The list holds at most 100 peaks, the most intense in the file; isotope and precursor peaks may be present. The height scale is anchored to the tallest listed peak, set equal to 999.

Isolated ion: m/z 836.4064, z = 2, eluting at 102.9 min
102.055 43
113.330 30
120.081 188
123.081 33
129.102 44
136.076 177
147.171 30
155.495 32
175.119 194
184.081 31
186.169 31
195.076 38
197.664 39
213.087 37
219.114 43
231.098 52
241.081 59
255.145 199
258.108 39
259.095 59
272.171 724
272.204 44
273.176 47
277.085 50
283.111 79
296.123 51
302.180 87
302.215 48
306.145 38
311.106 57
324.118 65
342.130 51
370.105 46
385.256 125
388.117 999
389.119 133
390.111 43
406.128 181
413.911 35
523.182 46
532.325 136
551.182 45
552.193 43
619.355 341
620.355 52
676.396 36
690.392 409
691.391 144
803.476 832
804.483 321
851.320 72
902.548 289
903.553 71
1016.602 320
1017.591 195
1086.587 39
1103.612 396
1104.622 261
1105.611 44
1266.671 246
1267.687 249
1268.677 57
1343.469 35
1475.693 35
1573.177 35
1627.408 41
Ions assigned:
| m/z | ion |
|---|---|
| 175.119 | y1 +R |
| 272.171 | y2 +P |
| 385.256 | y3 +I |
| 532.325 | y4 +F |
| 619.355 | y5 +S |
| 690.392 | y6 +A |
| 803.476 | y7 +L |
| 902.548 | y8 +V |
| 1103.612 | y10 +SN |
| 259.095 | b2 +EE |
| 406.128 | b3 +M[Oxidation] |
| 255.145 | y2-NH3 |
| 1086.587 | y10-NH3 |
| 241.081 | b2-H2O |
| 342.130 | b3-CH4SO |
| 388.117 | b3-H2O |
| 551.182 | b4-H2O |
| 851.320 | b7-H2O |
| 102.055 | a1 |
| 231.098 | a2 |
| 277.085 | internal EM[Oxidation] |
| 283.111 | internal M[Oxidation]Y-CO |
| 306.145 | internal ASF |
| 311.106 | internal M[Oxidation]Y |
| 120.081 | immonium F |
| 136.076 | immonium Y |
| 273.176 | y2 iso1 |
| 389.119 | b3-H2O iso1 |
| 620.355 | y5 iso1 |
| 691.391 | y6 iso1 |
| 804.483 | y7 iso1 |
| 903.553 | y8 iso1 |
| 1104.622 | y10 iso1 |
Call: EEM[Oxidation]YSNVLASFIPR, 0.99
Mods: oxidation on M3
Calculated mass: 1670.7974 Da
Precursor error: +0.5 ppm
Explained intensity: 75%
Cleavages seen: 11 of 13
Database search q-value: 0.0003
Residues the ladder does not order: S5-N6

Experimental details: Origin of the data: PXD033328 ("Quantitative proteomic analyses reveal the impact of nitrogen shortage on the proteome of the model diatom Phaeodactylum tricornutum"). Sample: Phaeodactylum tricornutum. Conditions of this sample: strain: Pt1 CCMP2561; material: cells; time: 7 days. The proteins had been digested by trypsin. MS/MS on Q Exactive HF, fragmentation by HCD.